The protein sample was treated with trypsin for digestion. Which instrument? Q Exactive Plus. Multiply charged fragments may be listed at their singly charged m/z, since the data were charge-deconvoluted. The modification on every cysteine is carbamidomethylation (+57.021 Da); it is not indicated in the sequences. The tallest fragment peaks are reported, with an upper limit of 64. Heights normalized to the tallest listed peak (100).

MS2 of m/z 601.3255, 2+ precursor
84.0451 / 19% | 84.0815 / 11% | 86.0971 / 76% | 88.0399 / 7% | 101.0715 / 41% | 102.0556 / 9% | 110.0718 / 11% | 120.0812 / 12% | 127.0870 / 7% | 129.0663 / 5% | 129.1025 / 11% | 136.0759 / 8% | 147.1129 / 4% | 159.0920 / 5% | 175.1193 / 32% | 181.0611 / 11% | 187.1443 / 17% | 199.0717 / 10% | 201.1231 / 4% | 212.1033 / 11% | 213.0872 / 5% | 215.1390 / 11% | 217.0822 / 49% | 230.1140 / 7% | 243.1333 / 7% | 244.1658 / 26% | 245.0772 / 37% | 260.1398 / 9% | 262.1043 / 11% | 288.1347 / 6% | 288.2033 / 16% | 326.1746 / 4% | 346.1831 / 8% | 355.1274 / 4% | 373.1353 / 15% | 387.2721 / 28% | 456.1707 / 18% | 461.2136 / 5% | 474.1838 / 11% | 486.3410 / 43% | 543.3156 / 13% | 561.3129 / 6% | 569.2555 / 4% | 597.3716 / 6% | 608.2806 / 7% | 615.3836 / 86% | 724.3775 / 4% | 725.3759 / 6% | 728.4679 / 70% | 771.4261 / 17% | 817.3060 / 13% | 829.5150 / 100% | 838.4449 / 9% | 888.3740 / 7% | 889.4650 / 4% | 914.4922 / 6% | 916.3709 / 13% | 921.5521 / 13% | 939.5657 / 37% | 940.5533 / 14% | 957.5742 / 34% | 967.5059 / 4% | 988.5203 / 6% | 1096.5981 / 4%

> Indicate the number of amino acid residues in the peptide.
Length: 10 residues.

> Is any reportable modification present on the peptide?
No.

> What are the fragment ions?
175.1193 -> y1 | 288.2033 -> y2 | 387.2721 -> y3 | 486.3410 -> y4 | 615.3836 -> y5 | 728.4679 -> y6 | 829.5150 -> y7 | 957.5742 -> y8 | 245.0772 -> b2 | 373.1353 -> b3 | 474.1838 -> b4 | 597.3716 -> y5-H2O | 939.5657 -> y8-H2O | 940.5533 -> y8-NH3 | 355.1274 -> b3-H2O | 456.1707 -> b4-H2O | 569.2555 -> b5-H2O | 88.0399 -> a1 | 217.0822 -> a2 | 187.1443 -> int(TL-CO) | 212.1033 -> int(QT-H2O) | 215.1390 -> int(TL) | 230.1140 -> int(QT) | 243.1333 -> int(LE) | 84.0451 -> immonium E-H2O | 86.0971 -> immonium L/I | 101.0715 -> immonium Q | 102.0556 -> immonium E

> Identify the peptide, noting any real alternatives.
{"DEQTLEVVLR": "99%"}